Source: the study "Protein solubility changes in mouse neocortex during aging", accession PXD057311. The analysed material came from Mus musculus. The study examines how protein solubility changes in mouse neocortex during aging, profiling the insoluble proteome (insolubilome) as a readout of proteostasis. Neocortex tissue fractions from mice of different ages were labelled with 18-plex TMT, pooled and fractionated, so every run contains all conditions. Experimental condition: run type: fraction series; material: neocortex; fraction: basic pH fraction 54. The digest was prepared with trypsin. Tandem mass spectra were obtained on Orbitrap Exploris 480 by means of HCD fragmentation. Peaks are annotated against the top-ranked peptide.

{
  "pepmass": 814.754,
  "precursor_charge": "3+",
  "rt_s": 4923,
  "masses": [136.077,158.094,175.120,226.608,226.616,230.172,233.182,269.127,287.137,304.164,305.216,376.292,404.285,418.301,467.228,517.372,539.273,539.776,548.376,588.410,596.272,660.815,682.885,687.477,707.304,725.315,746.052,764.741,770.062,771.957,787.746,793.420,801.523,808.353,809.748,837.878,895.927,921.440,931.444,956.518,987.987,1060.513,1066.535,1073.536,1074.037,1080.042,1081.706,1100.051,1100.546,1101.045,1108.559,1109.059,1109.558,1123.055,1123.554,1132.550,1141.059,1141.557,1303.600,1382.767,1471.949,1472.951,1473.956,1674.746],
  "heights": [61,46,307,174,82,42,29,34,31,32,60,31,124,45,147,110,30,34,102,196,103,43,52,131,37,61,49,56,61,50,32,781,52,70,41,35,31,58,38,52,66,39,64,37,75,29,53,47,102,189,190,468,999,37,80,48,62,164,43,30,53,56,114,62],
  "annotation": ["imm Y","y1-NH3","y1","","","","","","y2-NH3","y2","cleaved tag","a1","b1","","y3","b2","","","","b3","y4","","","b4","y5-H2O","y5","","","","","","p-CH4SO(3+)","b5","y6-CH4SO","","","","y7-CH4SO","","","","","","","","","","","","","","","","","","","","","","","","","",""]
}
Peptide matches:
* [TMTpro]-VLAVNQENERLM[Oxidation]EEYER (prob. 0.99)
Share of listed intensity explained: 37%; Backbone bonds with an ion: 10 of 16; Protein: Alpha-actinin-2 (Actn2, Q9JI91); Residues: 272-288; Residues the ladder does not order: Q6-M12